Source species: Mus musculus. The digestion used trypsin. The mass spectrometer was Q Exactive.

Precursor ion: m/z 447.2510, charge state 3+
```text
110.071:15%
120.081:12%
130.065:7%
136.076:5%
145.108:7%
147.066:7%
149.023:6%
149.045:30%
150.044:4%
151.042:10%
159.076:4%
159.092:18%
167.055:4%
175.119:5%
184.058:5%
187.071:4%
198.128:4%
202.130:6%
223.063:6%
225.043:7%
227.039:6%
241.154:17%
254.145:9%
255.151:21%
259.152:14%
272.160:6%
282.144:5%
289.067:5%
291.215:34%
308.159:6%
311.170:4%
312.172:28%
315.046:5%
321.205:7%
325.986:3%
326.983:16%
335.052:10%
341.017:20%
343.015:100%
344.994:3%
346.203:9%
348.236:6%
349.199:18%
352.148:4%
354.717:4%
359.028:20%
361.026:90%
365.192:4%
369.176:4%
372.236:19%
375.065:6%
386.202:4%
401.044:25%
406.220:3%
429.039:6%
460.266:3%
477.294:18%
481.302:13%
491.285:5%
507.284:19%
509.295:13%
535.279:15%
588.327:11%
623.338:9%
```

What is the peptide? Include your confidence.
[+144.1021]-GFWLSQWK[+144.1021]
Posterior probability: 95%

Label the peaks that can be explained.
ion	m/z
immonium F	120.081
cleaved tag	145.108
immonium W	159.092
b1+	202.130
y1+	291.215
a2+	321.205
b2+	349.199
y2-NH3+	460.266
y2+	477.294
a3+	507.284
b3+	535.279
y3-NH3+	588.327